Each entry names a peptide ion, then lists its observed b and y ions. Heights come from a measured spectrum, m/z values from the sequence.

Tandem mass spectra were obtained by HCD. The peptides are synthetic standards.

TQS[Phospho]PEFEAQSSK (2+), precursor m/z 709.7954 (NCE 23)
147.113:4 "y1"
230.114:79 "b2"
234.145:8 "y2"
321.177:16 "y3"
397.112:40 "b3"
449.235:8 "y4"
511.743:10 "y9^2"
520.273:18 "y5"
595.242:5 "y10^2"
623.207:5 "b5"
649.315:20 "y6"
659.272:7 "y11^2"
770.276:4 "b6"
796.384:24 "y7"
899.318:5 "b7"
925.426:8 "y8"
970.355:3 "b8"
1022.479:100 "y9"
1098.414:4 "b9"
1189.477:73 "y10"

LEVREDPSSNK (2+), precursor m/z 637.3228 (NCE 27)
147.113:6 "y1"
243.134:2 "b2"
261.156:5 "y2"
348.188:4 "y3"
507.249:2 "b9^2"
516.259:28 "y9^2"
532.273:92 "y5"
580.781:4 "y10^2"
627.346:2 "b5"
647.299:2 "y6"
742.373:100 "b6"
926.458:5 "b8"
1013.490:10 "b9"
1031.512:2 "y9"
1127.533:7 "b10"

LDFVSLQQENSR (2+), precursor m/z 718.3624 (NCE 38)
175.119:10 "y1"
229.118:45 "b2"
262.151:6 "y2"
376.187:37 "b3"
505.237:11 "y4"
633.295:22 "y5"
761.354:33 "y6"
874.438:25 "y7"
961.470:100 "y8"
1060.531:20 "b9"
1207.607:7 "y10"
1322.634:4 "y11"

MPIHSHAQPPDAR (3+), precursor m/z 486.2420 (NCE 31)
175.119:6 "y1"
181.095:3 "y3^2"
229.101:4 "b2"
229.622:2 "y4^2"
246.156:94 "y2"
278.148:38 "y5^2"
342.185:6 "b3"
352.171:6 "b6^2"
361.183:5 "y3"
387.689:5 "b7^2"
446.225:5 "y8^2"
451.719:12 "b8^2"
458.236:19 "y4"
479.243:3 "b4"
489.741:9 "y9^2"
500.245:2 "b9^2"
555.289:100 "y5"
558.271:39 "y10^2"
566.276:3 "b5"
606.285:3 "b11^2"
614.813:14 "y11^2"
663.339:41 "y12^2"
683.347:12 "y6"
703.334:5 "b6"
754.384:17 "y7"
774.372:12 "b7"
891.443:14 "y8"
902.430:9 "b8"
978.475:16 "y9"
1115.534:3 "y10"

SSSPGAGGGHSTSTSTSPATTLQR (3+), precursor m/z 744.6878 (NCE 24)
175.071:5 "b2"
175.119:2 "y1"
262.103:3 "b3"
303.178:2 "y2"
359.156:1 "b4"
393.727:54 "y7^2"
416.262:3 "y3"
437.243:15 "y8^2"
487.215:3 "b6"
487.767:1 "y9^2"
517.309:6 "y4"
531.283:1 "y10^2"
586.252:2 "b14^2"
618.357:11 "y5"
629.768:3 "b15^2"
680.292:4 "b16^2"
689.394:9 "y6"
723.808:10 "b17^2"
786.447:100 "y7"
807.853:1 "b19^2"
844.914:3 "y17^2"
873.424:6 "y18^2"
873.479:20 "y8"
908.943:5 "y19^2"
937.454:11 "y20^2"
974.527:9 "y9"
985.980:47 "y21^2"
1029.496:10 "y22^2"
1061.559:6 "y10"
1070.450:1 "b13"
1162.606:2 "y11"
1171.497:2 "b14"
1258.529:2 "b15"
1359.577:2 "b16"
1446.609:6 "b17"